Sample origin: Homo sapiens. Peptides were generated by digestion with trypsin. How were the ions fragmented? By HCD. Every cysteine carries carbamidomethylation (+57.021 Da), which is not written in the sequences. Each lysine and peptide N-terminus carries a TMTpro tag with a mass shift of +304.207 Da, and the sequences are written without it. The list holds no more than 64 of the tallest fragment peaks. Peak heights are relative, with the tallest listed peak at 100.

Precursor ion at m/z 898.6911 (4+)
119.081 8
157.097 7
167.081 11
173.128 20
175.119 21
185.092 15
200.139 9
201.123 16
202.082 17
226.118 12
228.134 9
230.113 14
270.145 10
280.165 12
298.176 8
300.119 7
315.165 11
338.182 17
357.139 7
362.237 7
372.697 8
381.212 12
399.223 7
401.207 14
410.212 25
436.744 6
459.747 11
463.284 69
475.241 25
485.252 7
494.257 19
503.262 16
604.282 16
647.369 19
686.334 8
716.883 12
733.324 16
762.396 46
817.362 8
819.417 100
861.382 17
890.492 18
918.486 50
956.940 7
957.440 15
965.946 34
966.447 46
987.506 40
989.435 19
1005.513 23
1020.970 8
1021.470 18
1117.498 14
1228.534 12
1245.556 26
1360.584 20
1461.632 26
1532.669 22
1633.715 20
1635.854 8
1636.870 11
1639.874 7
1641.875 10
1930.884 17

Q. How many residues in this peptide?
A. Number of residues: 30.

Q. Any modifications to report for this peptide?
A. Nope.

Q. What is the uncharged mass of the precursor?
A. It comes to 3590.735 Da, via (m/z − 1.00728) × 4.

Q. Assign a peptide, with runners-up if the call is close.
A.
* GTPSDGVSLSNLTQPSLTATDQQQQEEHYR (confidence 99%)

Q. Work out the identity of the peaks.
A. y1 at 175.12; y2 at 338.18; y3 at 475.24; y4 at 604.28; y5 at 733.32; y6 at 861.38; y7 at 989.44; y8 at 1117.50; y9 at 1245.56; y10 at 1360.58; y11 at 1461.63; y12 at 1532.67; y13 at 1633.72; y13++ at 817.36; y16 at 1930.88; y16++ at 965.95; b1 at 362.24; b2 at 463.28; b4 at 647.37; b5 at 762.40; b6 at 819.42; b7 at 918.49; b8 at 1005.51; y9-NH3 at 1228.53; y16-H2O++ at 956.94; y16-NH3++ at 957.44; y17-H2O++ at 1020.97; y17-NH3++ at 1021.47; b8-H2O at 987.51; a7 at 890.49; GV internal at 157.10; PS-H2O internal at 167.08; SL-CO internal at 173.13; PS internal at 185.09; NL-CO internal at 200.14; SL internal at 201.12; SN internal at 202.08; QP internal at 226.12; NL internal at 228.13; TQ internal at 230.11; PSL-H2O internal at 280.17; PSL internal at 298.18; PSD internal at 300.12; LSN internal at 315.17; PSDG internal at 357.14; PSLT internal at 399.22; y16++ isotope at 966.45